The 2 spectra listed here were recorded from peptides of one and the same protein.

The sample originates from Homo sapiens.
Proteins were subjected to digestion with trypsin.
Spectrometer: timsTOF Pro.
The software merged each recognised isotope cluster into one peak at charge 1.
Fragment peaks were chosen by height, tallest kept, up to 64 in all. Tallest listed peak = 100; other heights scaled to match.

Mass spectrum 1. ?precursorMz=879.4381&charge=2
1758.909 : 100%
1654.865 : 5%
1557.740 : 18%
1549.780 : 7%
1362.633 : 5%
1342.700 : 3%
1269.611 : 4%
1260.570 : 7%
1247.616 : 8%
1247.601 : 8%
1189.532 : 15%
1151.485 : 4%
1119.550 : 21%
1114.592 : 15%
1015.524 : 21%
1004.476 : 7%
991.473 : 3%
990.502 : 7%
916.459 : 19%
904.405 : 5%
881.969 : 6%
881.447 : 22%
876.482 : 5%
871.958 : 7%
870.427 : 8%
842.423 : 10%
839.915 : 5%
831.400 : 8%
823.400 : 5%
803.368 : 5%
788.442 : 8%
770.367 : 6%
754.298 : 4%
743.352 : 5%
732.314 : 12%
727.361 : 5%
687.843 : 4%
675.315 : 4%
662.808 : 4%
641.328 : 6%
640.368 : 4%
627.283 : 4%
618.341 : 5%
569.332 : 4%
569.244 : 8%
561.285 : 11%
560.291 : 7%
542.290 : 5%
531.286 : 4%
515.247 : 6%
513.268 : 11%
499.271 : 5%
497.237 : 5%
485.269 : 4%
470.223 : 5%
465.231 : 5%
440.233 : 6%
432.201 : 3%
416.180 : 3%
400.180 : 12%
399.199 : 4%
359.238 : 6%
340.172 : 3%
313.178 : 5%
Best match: AGTGEVEVVIQDPMGQK (99%)
Peaks accounted for: b5 at 416.180; b6-H2O at 497.237; b6 at 515.247; y5 at 560.291; y6 at 675.315; y13-H2O(2+) at 727.361; b8 at 743.352; y7 at 803.368; b9 at 842.423; p-H2O(2+) at 870.427; y8 at 916.459; y9 at 1015.524; y10 at 1114.592; y12 at 1342.700

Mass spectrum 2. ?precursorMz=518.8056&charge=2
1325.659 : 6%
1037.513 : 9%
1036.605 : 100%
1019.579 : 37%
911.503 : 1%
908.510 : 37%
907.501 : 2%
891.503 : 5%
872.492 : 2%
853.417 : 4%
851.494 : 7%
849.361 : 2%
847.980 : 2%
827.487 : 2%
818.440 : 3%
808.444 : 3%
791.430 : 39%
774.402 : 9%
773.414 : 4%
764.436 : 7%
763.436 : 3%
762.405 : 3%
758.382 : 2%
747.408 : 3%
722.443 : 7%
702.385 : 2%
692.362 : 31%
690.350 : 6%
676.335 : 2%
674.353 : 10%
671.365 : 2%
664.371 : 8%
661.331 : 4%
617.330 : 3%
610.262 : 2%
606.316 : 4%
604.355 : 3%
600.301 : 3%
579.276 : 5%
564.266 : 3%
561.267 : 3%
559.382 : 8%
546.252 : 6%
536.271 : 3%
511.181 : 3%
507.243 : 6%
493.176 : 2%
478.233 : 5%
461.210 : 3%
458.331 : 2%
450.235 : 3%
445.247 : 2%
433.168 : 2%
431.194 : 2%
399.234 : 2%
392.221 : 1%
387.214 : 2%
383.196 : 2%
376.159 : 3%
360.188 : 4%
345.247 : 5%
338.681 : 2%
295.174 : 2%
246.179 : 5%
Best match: KGEYTLVVK (99%)
Peaks accounted for: y2 at 246.179; y3 at 345.247; b7-H2O(2+) at 387.214; a4 at 450.235; y4 at 458.331; b4-NH3 at 461.210; b4 at 478.233; int. EYTL at 507.243; y5 at 559.382; b5-H2O at 561.267; b5 at 579.276; a6 at 664.371; b6-H2O at 674.353; b6 at 692.362; y6 at 722.443; a7 at 763.436; b7-H2O at 773.414; b7-NH3 at 774.402; b7 at 791.430; y7 at 851.494; b8-H2O at 872.492; y8 at 908.510; p at 1036.605

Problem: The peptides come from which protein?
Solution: Filamin-A (FLNA, P21333).